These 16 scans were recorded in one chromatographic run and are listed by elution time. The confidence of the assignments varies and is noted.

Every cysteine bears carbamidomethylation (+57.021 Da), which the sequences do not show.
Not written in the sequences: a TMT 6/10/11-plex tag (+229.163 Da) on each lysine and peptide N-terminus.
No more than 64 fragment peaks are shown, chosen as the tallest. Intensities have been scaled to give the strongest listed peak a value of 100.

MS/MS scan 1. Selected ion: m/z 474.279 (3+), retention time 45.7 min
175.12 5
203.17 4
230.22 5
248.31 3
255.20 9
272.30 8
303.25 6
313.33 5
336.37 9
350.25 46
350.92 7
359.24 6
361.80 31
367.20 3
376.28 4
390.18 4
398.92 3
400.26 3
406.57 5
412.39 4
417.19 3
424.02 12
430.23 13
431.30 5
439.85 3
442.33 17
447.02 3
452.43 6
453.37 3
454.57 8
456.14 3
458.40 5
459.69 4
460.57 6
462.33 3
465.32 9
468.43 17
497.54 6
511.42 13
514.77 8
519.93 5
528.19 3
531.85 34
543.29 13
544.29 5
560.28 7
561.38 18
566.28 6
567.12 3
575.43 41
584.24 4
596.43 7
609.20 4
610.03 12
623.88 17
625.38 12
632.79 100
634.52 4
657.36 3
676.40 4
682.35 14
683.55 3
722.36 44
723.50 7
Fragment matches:
m/z 175.12: y1 +R
m/z 400.26: y3 +QP
m/z 528.19: y4 +Q
m/z 625.38: y5 +P
m/z 722.36: y6 +P
m/z 361.80: y6²⁺
m/z 439.85: y7²⁺ +R
m/z 531.85: y9²⁺ +AL
m/z 359.24: b1 +E
m/z 430.23: b2 +A
m/z 543.29: b3 +L
m/z 350.25: b4²⁺ +R
m/z 511.42: b7²⁺ +PPQ
m/z 575.43: b8²⁺ +Q
m/z 623.88: b9²⁺ +P
m/z 255.20: y2-NH3
m/z 682.35: b4-NH3
m/z 272.30: b3²⁺ or y2
m/z 468.43: parent-H2O³⁺
m/z 431.30: b2 iso1
m/z 544.29: b3 iso1
m/z 683.55: b4-NH3 iso1
m/z 723.50: y6 iso1
Potential peptides:
  EALRPPQQPR	firm
Mods: only the fixed ones; Intensity explained: 51%; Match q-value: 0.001; Order not shown by the fragments: none

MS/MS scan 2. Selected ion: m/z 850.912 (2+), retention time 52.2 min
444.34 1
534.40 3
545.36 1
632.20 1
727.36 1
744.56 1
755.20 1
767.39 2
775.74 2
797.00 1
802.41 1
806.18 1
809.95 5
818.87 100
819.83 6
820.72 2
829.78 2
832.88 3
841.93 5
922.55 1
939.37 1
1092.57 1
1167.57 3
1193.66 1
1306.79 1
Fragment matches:
m/z 534.40: y5
m/z 1167.57: b8
m/z 841.93: parent-H2O²⁺
Potential peptides:
  TITSM[+15.9949]CVEGSQSR	good
Mods: oxidation on M5; Intensity explained: 8%; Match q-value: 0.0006; Order not shown by the fragments: T1-E8, G9-R13

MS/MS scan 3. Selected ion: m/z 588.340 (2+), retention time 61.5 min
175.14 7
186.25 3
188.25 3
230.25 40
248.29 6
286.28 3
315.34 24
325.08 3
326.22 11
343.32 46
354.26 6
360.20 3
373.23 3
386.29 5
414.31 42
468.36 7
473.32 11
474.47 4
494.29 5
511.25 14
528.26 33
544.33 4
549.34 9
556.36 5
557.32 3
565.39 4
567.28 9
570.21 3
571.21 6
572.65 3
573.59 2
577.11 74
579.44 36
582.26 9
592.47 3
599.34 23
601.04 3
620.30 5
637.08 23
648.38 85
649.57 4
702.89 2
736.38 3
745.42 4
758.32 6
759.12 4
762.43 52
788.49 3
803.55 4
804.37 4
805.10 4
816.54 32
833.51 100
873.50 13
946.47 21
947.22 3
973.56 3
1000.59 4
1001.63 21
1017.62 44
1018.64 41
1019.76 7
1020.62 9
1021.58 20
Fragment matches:
m/z 175.14: y1 +R
m/z 360.20: y3 +GQ
m/z 528.26: y5 +PA
m/z 599.34: y6 +A
m/z 762.43: y7 +Y
m/z 833.51: y8 +A
m/z 343.32: b1 +L
m/z 414.31: b2 +A
m/z 648.38: b4 +YA
m/z 816.54: b6 +PA
m/z 873.50: b7 +G
m/z 1001.63: b8 +Q
m/z 511.25: y5-NH3
m/z 582.26: y6-NH3
m/z 315.34: a1
m/z 386.29: a2
m/z 549.34: a3
m/z 788.49: a6
m/z 973.56: a8
m/z 579.44: parent-H2O²⁺
m/z 649.57: b4 iso1
Potential peptides:
  LAYAPAGQR	firm
Mods: only the fixed ones; Intensity explained: 57%; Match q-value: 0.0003; Order not shown by the fragments: P5-A6

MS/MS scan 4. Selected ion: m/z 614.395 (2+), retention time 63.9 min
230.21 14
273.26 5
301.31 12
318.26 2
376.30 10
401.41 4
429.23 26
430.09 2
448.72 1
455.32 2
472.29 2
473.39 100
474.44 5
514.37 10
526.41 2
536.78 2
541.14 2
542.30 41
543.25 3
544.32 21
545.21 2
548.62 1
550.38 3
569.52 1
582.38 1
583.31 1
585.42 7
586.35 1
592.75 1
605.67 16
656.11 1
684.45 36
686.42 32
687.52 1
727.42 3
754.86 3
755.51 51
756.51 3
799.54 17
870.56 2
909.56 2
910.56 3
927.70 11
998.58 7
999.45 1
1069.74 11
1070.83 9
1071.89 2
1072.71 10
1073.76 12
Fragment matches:
m/z 376.30: y1 +K
m/z 473.39: y2 +P
m/z 544.32: y3 +A
m/z 686.42: y5 +AA
m/z 799.54: y6 +L
m/z 927.70: y7 +Q
m/z 301.31: b1 +A
m/z 429.23: b2 +Q
m/z 542.30: b3 +L
m/z 684.45: b5 +AA
m/z 755.51: b6 +A
m/z 526.41: y3-H2O
m/z 910.56: y7-NH3
m/z 273.26: a1
m/z 401.41: a2
m/z 514.37: a3
m/z 585.42: a4
m/z 727.42: a6
m/z 605.67: parent-H2O²⁺
m/z 430.09: b2 iso1
m/z 474.44: y2 iso1
m/z 543.25: b3 iso1
m/z 545.21: y3 iso1
m/z 687.52: y5 iso1
m/z 756.51: b6 iso1
Potential peptides:
  AQLAAAPK	firm
Mods: only the fixed ones; Intensity explained: 82%; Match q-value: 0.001; Order not shown by the fragments: none

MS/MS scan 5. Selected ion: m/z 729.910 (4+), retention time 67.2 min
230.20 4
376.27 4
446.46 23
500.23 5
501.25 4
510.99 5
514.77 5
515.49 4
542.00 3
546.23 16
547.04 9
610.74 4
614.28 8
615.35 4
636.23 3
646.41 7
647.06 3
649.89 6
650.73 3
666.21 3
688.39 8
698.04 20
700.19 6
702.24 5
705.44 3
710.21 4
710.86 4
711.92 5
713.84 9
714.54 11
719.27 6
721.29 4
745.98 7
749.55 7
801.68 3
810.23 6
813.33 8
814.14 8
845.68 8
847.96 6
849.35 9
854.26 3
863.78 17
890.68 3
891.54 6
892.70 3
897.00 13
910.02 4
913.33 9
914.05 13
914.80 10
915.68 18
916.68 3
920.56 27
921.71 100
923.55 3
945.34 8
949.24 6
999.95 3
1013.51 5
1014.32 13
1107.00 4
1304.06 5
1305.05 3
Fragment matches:
m/z 376.27: y1 +K
m/z 891.54: y4 +GTK
m/z 446.46: y4²⁺
m/z 510.99: y5²⁺ +E
m/z 546.23: y6²⁺ +A
m/z 646.41: y8²⁺ +AE
m/z 745.98: y10²⁺ +AQ
m/z 810.23: y11²⁺ +Q
m/z 845.68: y12²⁺ +A
m/z 945.34: y14²⁺ +AQ
m/z 863.78: y20³⁺
m/z 705.44: b4
m/z 514.77: b7²⁺ +PPE
m/z 614.28: b9²⁺ +AQ
m/z 649.89: b10²⁺ +A
m/z 713.84: b11²⁺ +Q
m/z 749.55: b12²⁺ +A
m/z 849.35: b14²⁺ +QA
m/z 913.33: b15²⁺ +E
m/z 949.24: b16²⁺ +A
m/z 1013.51: b17²⁺ +E
m/z 688.39: b4-NH3
m/z 892.70: y4 iso1
Potential peptides:
  VGYRPPEAQAQAQAEAEGTKK	firm
Mods: only the fixed ones; Intensity explained: 34%; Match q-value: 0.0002; Order not shown by the fragments: G2-R4, P5-E7, A8-Q9, G18-K20

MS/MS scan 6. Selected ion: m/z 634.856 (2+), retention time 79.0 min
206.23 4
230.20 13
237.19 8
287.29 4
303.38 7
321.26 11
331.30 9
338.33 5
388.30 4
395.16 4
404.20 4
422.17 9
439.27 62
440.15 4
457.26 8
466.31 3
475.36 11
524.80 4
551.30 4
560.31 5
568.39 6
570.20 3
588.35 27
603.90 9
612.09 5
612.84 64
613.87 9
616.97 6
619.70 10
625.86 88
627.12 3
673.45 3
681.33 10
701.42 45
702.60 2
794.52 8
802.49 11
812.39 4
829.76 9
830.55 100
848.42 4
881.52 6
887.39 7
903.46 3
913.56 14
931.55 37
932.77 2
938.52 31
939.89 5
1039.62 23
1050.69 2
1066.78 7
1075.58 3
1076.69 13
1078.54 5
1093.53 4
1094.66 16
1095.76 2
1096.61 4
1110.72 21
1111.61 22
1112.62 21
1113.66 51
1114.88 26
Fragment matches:
m/z 338.33: y2 +YR
m/z 439.27: y3 +T
m/z 568.39: y4 +E
m/z 681.33: y5 +L
m/z 794.52: y6 +L
m/z 881.52: y7 +S
m/z 938.52: y8 +G
m/z 331.30: b1 +T
m/z 388.30: b2 +G
m/z 475.36: b3 +S
m/z 588.35: b4 +L
m/z 701.42: b5 +L
m/z 830.55: b6 +E
m/z 931.55: b7 +T
m/z 1094.66: b8 +Y
m/z 321.26: y2-NH3
m/z 422.17: y3-NH3
m/z 551.30: y4-NH3
m/z 457.26: b3-H2O
m/z 913.56: b7-H2O
m/z 1076.69: b8-H2O
m/z 303.38: a1
m/z 673.45: a5
m/z 802.49: a6
m/z 625.86: parent-H2O²⁺
m/z 440.15: y3 iso1
m/z 702.60: b5 iso1
m/z 1095.76: b8 iso1
Potential peptides:
  TGSLLETYR	firm
Mods: only the fixed ones; Intensity explained: 59%; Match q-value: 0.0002; Order not shown by the fragments: none

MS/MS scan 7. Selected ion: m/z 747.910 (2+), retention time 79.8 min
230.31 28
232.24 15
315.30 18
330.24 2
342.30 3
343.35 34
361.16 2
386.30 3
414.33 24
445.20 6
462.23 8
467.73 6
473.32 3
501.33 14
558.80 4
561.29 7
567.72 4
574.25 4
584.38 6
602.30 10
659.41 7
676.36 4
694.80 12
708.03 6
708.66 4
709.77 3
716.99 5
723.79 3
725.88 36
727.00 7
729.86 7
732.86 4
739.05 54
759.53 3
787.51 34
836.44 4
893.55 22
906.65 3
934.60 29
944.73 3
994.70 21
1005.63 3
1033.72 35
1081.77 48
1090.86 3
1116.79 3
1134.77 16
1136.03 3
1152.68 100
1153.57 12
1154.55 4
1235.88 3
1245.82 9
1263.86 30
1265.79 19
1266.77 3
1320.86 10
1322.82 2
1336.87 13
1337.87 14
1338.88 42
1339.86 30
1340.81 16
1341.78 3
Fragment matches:
m/z 232.24: y2 +GR
m/z 361.16: y3 +E
m/z 462.23: y4 +T
m/z 561.29: y5 +V
m/z 836.44: y7 +QF
m/z 893.55: y8 +G
m/z 994.70: y9 +T
m/z 1081.77: y10 +S
m/z 1152.68: y11 +A
m/z 343.35: b1 +I
m/z 414.33: b2 +A
m/z 501.33: b3 +S
m/z 602.30: b4 +T
m/z 659.41: b5 +G
m/z 787.51: b6 +Q
m/z 934.60: b7 +F
m/z 1033.72: b8 +V
m/z 1134.77: b9 +T
m/z 1263.86: b10 +E
m/z 1320.86: b11 +G
m/z 584.38: b4-H2O
m/z 1116.79: b9-H2O
m/z 1245.82: b10-H2O
m/z 315.30: a1
m/z 386.30: a2
m/z 759.53: a6
m/z 906.65: a7
m/z 1005.63: a8
m/z 1235.88: a10
m/z 739.05: parent-H2O²⁺
m/z 1153.57: y11 iso1
Potential peptides:
  IASTGQFVTEGR	firm
Mods: only the fixed ones; Intensity explained: 66%; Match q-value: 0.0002; Order not shown by the fragments: none

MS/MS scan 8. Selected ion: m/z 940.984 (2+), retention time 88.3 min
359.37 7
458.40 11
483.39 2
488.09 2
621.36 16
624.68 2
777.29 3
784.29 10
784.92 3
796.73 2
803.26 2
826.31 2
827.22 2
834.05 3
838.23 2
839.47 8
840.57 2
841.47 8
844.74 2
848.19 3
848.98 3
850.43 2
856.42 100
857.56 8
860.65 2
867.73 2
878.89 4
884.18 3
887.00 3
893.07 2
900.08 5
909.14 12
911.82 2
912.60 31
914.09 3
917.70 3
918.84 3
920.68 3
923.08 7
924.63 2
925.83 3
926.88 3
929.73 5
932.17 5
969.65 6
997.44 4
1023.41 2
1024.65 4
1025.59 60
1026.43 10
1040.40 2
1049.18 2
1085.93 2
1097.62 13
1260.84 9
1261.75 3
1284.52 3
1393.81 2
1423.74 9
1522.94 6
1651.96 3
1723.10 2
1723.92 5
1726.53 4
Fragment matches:
m/z 856.42: y8
m/z 969.65: y9 +I
m/z 1040.40: y10 +A
m/z 1097.62: y11 +G
m/z 1260.84: y12 +Y
m/z 1423.74: y13 +Y
m/z 1522.94: y14 +V
m/z 359.37: b1 +E
m/z 458.40: b2 +V
m/z 621.36: b3 +Y
m/z 784.29: b4 +Y
m/z 841.47: b5 +G
m/z 912.60: b6 +A
m/z 1025.59: b7 +I
m/z 1393.81: b11
m/z 839.47: y8-NH3
m/z 932.17: parent-H2O²⁺
m/z 840.57: y8-NH3 iso1
m/z 857.56: y8 iso1
m/z 1026.43: b7 iso1
m/z 1261.75: y12 iso1
Potential peptides:
  EVYYGAIPPSSPESR	firm
Mods: only the fixed ones; Intensity explained: 71%; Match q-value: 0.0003; Order not shown by the fragments: P8-S11, P12-R15

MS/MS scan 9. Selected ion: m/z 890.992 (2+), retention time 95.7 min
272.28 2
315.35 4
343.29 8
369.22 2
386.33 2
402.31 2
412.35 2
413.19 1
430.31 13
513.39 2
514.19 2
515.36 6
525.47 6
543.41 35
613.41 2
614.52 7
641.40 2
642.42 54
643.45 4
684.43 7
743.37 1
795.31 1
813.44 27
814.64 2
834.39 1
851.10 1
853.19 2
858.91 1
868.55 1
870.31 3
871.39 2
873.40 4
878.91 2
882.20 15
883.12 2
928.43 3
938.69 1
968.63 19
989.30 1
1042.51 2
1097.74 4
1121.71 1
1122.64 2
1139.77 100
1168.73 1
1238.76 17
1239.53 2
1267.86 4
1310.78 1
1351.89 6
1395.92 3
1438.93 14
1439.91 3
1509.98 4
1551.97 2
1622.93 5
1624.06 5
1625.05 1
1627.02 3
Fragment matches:
m/z 272.28: y2 +PR
m/z 386.33: y3 +N
m/z 514.19: y4 +Q
m/z 613.41: y5 +V
m/z 684.43: y6 +A
m/z 813.44: y7 +E
m/z 928.43: y8 +D
m/z 1042.51: y9 +N
m/z 1139.77: y10 +P
m/z 1238.76: y11 +V
m/z 1351.89: y12 +L
m/z 1438.93: y13 +S
m/z 343.29: b1 +L
m/z 430.31: b2 +S
m/z 543.41: b3 +L
m/z 642.42: b4 +V
m/z 968.63: b7 +PND
m/z 1097.74: b8 +E
m/z 1168.73: b9 +A
m/z 1267.86: b10 +V
m/z 1395.92: b11 +Q
m/z 1509.98: b12 +N
m/z 412.35: b2-H2O
m/z 525.47: b3-H2O
m/z 315.35: a1
m/z 402.31: a2
m/z 515.36: a3
m/z 614.52: a4
m/z 882.20: parent-H2O²⁺
m/z 643.45: b4 iso1
m/z 814.64: y7 iso1
m/z 1439.91: y13 iso1
Potential peptides:
  LSLVPNDEAVQNPR	firm
Mods: only the fixed ones; Intensity explained: 88%; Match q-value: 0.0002; Order not shown by the fragments: P13-R14

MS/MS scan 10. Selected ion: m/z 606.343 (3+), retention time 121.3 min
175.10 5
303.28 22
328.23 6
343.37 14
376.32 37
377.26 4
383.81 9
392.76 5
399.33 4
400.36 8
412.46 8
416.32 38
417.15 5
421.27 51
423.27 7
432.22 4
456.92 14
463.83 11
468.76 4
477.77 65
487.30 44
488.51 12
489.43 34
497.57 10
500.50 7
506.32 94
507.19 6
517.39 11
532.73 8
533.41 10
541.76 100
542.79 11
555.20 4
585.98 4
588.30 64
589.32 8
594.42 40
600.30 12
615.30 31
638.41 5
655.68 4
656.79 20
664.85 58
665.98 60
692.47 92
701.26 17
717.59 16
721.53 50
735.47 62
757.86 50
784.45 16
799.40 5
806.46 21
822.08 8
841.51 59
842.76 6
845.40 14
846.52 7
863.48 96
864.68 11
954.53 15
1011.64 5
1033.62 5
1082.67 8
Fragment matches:
m/z 175.10: y1 +R
m/z 303.28: y2 +Q
m/z 416.32: y3 +L
m/z 487.30: y4 +A
m/z 588.30: y5 +T
m/z 735.47: y6 +F
m/z 806.46: y7 +A
m/z 863.48: y8 +G
m/z 432.22: y8²⁺
m/z 1033.62: y10 +GI
m/z 517.39: y10²⁺
m/z 343.37: b1 +I
m/z 784.45: b5
m/z 392.76: b5²⁺
m/z 841.51: b6 +G
m/z 954.53: b7 +I
m/z 477.77: b7²⁺
m/z 1011.64: b8 +G
m/z 506.32: b8²⁺
m/z 1082.67: b9 +A
m/z 541.76: b9²⁺
m/z 615.30: b10²⁺ +F
m/z 665.98: b11²⁺ +T
m/z 701.26: b12²⁺ +A
m/z 757.86: b13²⁺ +L
m/z 822.08: b14²⁺ +Q
m/z 399.33: y3-NH3
m/z 638.41: b4-H2O
m/z 468.76: b7-H2O²⁺
m/z 497.57: b8-H2O²⁺
m/z 532.73: b9-H2O²⁺
m/z 656.79: b11-H2O²⁺
m/z 692.47: b12-H2O²⁺
m/z 417.15: y3 iso1
m/z 589.32: y5 iso1
Potential peptides:
  IPDTQGIGAFTALQR	firm
Mods: only the fixed ones; Intensity explained: 70%; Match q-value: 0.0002; Order not shown by the fragments: P2-Q5

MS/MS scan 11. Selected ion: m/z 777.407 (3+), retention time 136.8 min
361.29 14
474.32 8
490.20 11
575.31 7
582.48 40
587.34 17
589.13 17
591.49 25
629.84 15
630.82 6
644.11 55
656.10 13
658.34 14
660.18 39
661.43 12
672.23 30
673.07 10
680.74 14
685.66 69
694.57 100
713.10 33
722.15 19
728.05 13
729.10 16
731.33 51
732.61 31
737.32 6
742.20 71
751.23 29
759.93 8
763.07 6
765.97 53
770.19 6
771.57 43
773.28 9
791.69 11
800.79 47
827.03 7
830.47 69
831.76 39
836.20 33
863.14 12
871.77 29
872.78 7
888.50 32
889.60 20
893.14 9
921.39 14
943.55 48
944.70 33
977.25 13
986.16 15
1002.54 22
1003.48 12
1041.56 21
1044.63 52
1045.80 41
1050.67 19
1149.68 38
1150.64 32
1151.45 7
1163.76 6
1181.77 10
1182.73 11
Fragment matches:
m/z 490.20: y4
m/z 731.33: y7 +AAV
m/z 830.47: y8 +V
m/z 943.55: y9 +I
m/z 1044.63: y10 +T
m/z 1181.77: y11 +H
m/z 591.49: y11²⁺
m/z 722.15: y13²⁺ +NF
m/z 474.32: b2 +MI
m/z 587.34: b3 +L
m/z 658.34: b4 +A
m/z 888.50: b6 +DD
m/z 1002.54: b7 +N
m/z 1149.68: b8 +F
m/z 575.31: b8²⁺
m/z 644.11: b9²⁺ +H
m/z 694.57: b10²⁺ +T
m/z 751.23: b11²⁺ +I
m/z 800.79: b12²⁺ +V
m/z 836.20: b13²⁺ +A
m/z 871.77: b14²⁺ +A
m/z 921.39: b15²⁺ +V
m/z 791.69: b12-H2O²⁺
m/z 827.03: b13-H2O²⁺
m/z 361.29: b1 or y3
m/z 771.57: parent-H2O³⁺
m/z 889.60: b6 iso1
m/z 944.70: y9 iso1
m/z 1003.48: b7 iso1
m/z 1045.80: y10 iso1
m/z 1150.64: b8 iso1
Potential peptides:
  MILADDNFHTIVAAVEEGR	firm
Mods: only the fixed ones; Intensity explained: 58%; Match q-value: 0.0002; Order not shown by the fragments: M1-I2, E16-R19

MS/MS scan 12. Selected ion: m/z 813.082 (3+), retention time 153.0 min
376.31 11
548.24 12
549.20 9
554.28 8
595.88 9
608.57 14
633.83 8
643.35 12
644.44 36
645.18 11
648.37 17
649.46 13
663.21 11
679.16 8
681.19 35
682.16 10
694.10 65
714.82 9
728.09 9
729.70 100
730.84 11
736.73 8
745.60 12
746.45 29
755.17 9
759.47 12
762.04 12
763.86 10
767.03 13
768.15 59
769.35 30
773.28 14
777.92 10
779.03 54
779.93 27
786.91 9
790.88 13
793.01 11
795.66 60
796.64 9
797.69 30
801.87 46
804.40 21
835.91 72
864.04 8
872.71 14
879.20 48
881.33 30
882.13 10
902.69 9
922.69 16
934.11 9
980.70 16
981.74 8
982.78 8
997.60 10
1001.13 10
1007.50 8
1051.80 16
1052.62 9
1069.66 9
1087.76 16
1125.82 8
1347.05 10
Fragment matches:
m/z 681.19: y5
m/z 768.15: y6 +S
m/z 881.33: y7 +L
m/z 982.78: y18²⁺
m/z 773.28: b5
m/z 644.44: b10²⁺
m/z 694.10: b11²⁺ +V
m/z 729.70: b12²⁺ +A
m/z 779.03: b13²⁺ +V
m/z 835.91: b14²⁺ +L
m/z 879.20: b15²⁺ +S
m/z 1001.13: b17²⁺ +DE
m/z 548.24: y4-H2O
m/z 663.21: y5-H2O
m/z 682.16: y5 iso1
m/z 769.35: y6 iso1
m/z 882.13: y7 iso1
Potential peptides:
  EDVSITQDVAVAVLSDEDFR	good
Mods: only the fixed ones; Intensity explained: 48%; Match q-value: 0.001; Order not shown by the fragments: E1-D2, V3-I5, T6-A10, D16-E17, D18-R20

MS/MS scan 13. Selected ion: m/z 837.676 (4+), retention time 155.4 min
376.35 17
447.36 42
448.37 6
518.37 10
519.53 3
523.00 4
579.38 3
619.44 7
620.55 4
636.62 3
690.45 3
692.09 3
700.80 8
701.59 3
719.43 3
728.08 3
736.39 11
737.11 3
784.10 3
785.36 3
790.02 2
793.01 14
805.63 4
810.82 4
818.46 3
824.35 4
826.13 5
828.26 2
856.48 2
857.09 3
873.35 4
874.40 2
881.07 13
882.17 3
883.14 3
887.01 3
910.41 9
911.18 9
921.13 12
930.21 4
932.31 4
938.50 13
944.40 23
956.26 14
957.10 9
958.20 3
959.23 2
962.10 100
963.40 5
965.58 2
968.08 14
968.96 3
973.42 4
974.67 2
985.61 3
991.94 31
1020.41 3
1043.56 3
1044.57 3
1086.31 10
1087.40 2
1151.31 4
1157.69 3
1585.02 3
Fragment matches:
m/z 376.35: y1 +K
m/z 447.36: y2 +A
m/z 518.37: y3 +A
m/z 619.44: y4 +T
m/z 690.45: y5 +A
m/z 818.46: y14²⁺
m/z 973.42: b7
m/z 1157.69: b9 +AL
m/z 700.80: b11²⁺ +NE
m/z 736.39: b12²⁺ +A
m/z 1585.02: b13 +L
m/z 793.01: b13²⁺
m/z 857.09: b14²⁺ +Q
m/z 921.13: b15²⁺ +Q
m/z 1086.31: b18²⁺ +AQM
m/z 956.26: b16²⁺ or b7-NH3
m/z 448.37: y2 iso1
m/z 519.53: y3 iso1
m/z 620.55: y4 iso1
Potential peptides:
  SLQDDNAALNEALQQAQMEAESAATAAK	good
Mods: only the fixed ones; Intensity explained: 35%; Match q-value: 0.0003; Order not shown by the fragments: S1-A7, A8-L9, N10-E11, A16-M18, E19-A23

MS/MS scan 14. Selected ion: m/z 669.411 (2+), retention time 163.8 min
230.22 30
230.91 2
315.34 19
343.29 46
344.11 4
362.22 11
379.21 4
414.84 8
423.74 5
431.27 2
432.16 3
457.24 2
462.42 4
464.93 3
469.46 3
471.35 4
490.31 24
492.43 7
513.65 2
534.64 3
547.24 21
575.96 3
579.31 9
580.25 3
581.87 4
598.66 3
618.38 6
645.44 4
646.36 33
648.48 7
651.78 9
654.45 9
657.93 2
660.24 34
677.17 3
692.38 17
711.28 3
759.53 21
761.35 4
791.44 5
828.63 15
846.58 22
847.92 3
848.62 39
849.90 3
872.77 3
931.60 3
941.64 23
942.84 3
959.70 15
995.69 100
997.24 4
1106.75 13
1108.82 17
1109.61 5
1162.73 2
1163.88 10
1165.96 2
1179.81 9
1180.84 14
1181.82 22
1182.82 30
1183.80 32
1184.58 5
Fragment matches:
m/z 379.21: y3 +FGR
m/z 492.43: y4 +L
m/z 579.31: y5 +S
m/z 692.38: y6 +L
m/z 791.44: y7 +V
m/z 848.62: y8 +G
m/z 995.69: y9 +F
m/z 343.29: b1 +L
m/z 490.31: b2 +F
m/z 547.24: b3 +G
m/z 646.36: b4 +V
m/z 759.53: b5 +L
m/z 846.58: b6 +S
m/z 959.70: b7 +L
m/z 1106.75: b8 +F
m/z 1163.88: b9 +G
m/z 362.22: y3-NH3
m/z 828.63: b6-H2O
m/z 941.64: b7-H2O
m/z 315.34: a1
m/z 462.42: a2
m/z 618.38: a4
m/z 660.24: parent-H2O²⁺
m/z 580.25: y5 iso1
m/z 942.84: b7-H2O iso1
Potential peptides:
  LFGVLSLFGR	firm
Mods: only the fixed ones; Intensity explained: 65%; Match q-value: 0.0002; Order not shown by the fragments: none

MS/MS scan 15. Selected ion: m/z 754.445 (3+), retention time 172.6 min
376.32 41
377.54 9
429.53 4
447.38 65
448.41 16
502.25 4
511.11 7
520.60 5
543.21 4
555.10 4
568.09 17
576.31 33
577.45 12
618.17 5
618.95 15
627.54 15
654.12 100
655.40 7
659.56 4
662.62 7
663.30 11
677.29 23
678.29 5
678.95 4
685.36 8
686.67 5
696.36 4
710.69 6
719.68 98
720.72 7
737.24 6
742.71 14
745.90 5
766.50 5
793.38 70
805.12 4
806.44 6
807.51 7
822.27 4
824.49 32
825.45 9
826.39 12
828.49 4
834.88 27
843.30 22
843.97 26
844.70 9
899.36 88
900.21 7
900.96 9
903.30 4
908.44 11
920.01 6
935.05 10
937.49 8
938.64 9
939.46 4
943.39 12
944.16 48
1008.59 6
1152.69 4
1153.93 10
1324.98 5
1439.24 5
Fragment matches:
m/z 376.32: y1 +K
m/z 447.38: y2 +A
m/z 576.31: y3 +E
m/z 677.29: y4 +T
m/z 824.49: y5 +F
m/z 937.49: y6 +I
m/z 1008.59: y7 +A
m/z 662.62: y10²⁺ +TLT
m/z 826.39: y14²⁺
m/z 938.64: b8
m/z 520.60: b9²⁺ +T
m/z 1152.69: b10 +L
m/z 627.54: b11²⁺ +T
m/z 1324.98: b12 +A
m/z 719.68: b13²⁺ +I
m/z 793.38: b14²⁺ +F
m/z 843.97: b15²⁺ +T
m/z 908.44: b16²⁺ +E
m/z 943.39: b17²⁺ +A
m/z 659.56: y4-H2O
m/z 806.44: y5-H2O
m/z 807.51: y5-NH3
m/z 568.09: b10-H2O²⁺
m/z 654.12: b12-H2O²⁺
m/z 899.36: b16-H2O²⁺
m/z 663.30: b12²⁺ or b5-H2O
m/z 448.41: y2 iso1
m/z 577.45: y3 iso1
m/z 678.29: y4 iso1
m/z 825.45: y5 iso1
m/z 939.46: b8 iso1
Potential peptides:
  GLPLADAATLTAIFTEAK	firm
Mods: only the fixed ones; Intensity explained: 72%; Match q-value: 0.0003; Order not shown by the fragments: G1-L4, A5-A8

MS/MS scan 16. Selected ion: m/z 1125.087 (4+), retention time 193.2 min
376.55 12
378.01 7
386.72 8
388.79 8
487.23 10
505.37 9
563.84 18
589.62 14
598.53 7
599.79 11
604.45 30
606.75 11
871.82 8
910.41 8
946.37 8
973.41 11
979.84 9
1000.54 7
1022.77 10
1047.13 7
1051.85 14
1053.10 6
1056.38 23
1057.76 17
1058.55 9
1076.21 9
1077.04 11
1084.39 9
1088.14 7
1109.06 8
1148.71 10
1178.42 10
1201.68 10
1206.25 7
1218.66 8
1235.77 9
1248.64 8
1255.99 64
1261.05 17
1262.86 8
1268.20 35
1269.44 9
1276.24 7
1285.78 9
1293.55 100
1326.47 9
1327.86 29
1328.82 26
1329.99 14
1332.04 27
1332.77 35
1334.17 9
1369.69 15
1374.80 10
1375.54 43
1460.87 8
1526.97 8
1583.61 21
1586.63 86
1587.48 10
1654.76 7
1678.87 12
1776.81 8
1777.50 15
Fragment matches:
m/z 376.55: y1 +K
m/z 505.37: y2 +E
m/z 604.45: y3 +V
m/z 1332.04: y20²⁺
m/z 1057.76: y25³⁺
m/z 871.82: b6
m/z 1327.86: b11
m/z 1776.81: b30²⁺
m/z 1328.82: b11 iso1
Potential peptides:
  TVQELAANSAIPIINALDDFAHPCQMLCDLQTIVEK	tentative

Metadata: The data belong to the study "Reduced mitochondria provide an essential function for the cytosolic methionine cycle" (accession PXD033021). This one is from Paratrimastix pyriformis. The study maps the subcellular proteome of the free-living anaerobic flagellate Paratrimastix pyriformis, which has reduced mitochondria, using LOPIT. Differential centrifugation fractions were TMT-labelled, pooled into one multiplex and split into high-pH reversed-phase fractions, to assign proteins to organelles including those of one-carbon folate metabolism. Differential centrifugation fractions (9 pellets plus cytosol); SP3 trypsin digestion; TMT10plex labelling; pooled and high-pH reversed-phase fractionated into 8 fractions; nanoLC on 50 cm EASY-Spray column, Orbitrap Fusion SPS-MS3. Recorded for this sample: material: cells; tmt channels: differential centrifugation subcellular fractions (LOPIT). Proteins were subjected to digestion with trypsin. The instrument was Orbitrap Fusion, and the fragmentation method was CID. The fragment scans are low resolution (about ±0.5 m/z).